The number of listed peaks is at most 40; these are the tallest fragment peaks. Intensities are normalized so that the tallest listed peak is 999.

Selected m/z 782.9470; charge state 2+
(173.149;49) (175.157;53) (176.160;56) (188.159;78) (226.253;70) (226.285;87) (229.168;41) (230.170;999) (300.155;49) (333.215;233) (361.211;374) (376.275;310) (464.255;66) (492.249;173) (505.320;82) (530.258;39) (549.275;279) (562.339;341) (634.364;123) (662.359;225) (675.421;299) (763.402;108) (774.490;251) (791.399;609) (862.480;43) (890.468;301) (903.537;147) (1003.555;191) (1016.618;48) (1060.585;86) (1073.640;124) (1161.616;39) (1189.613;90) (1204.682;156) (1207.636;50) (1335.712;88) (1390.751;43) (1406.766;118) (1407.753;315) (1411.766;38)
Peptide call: [TMT6plex]-MMGLEVLGEK[TMT6plex] (near certain)
Modifications: a TMT 6/10/11-plex tag on the N-terminus and a TMT 6/10/11-plex tag on K10
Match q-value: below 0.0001
Protein match: RNA cytosine C(5)-methyltransferase NSUN2 (NSUN2, Q08J23)
Species: Homo sapiens
Residues whose order the peaks leave open: none
Marked peaks: cleaved tag 230.170, internal GLE 300.155, a1 333.215, b1 361.211, y1 376.275, a2 464.255, b2 492.249, y2 505.320, b3 549.275, y3 562.339, a4 634.364, b4 662.359, y4 675.421, a5 763.402, y5 774.490, b5 791.399, b6 890.468, y6 903.537, b7 1003.555, y7 1016.618, b8 1060.585, y8 1073.640, a9 1161.616, b9 1189.613, y9 1204.682

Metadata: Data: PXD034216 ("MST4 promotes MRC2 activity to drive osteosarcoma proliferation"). The biological material was derived from Homo sapiens. Conditions of this sample: strain: SaOS-2; material: osteosarcoma cells; tmt mix: MST4 overexpression and empty vector control, three replicates each. The digest was prepared with trypsin. How were the spectra acquired? On Orbitrap Fusion, using HCD.